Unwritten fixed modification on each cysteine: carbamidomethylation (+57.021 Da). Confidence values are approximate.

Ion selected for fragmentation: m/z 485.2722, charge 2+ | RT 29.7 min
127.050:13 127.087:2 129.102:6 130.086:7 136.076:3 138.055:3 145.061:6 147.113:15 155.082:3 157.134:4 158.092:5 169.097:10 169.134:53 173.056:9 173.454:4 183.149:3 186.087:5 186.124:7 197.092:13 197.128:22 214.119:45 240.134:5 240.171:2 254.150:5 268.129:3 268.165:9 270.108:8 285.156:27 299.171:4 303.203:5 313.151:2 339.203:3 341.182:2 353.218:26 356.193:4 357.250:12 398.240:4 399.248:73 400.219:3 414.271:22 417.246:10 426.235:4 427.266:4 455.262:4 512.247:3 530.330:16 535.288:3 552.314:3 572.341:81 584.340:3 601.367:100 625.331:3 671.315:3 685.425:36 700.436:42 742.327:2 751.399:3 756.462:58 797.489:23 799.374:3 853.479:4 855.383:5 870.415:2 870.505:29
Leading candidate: GDPVALNGVK, probability 0.99
Monoisotopic mass: 968.5291 Da
Intensity explained: 39%
Bonds covered: 7 of 9
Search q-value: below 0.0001
Protein: Argininosuccinate synthase (argG, A0AA86ANM8)
Protein's organism: Sulfurospirillum multivorans
Labelled peaks: y1-H2O (129.10), y1-NH3 (130.09), a2 (145.06), y1 (147.11), b2 (173.06), internal-PVA (268.17), b3 (270.11), internal-ALN (299.17), y3 (303.20), internal-ALNG (356.19), y8 2+ (399.25), y4-NH3 (400.22), y4 (417.25), y5 (530.33), b6-H2O (535.29), internal-PVALNG (552.31), y6-NH3 (584.34), y6 (601.37), y7 (700.44), y8 (797.49)
Further peaks fit a co-eluting peptide: VNAISAGPIK (2+, m/z 485.29): b2 (214.12), b3 (285.16), y3 (357.25), b4 (398.24), y4 (414.27), y6 (572.34), y7 (685.43), y8 (756.46), y9 (870.51)

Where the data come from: The study's record names Sulfurospirillum multivorans and Sulfurospirillum cavolei NBRC 109482. Experimental condition: material: cells; extract: crude extract, short SDS gel cleanup. Proteins were digested with trypsin. Spectra were recorded on Orbitrap Fusion using HCD fragmentation.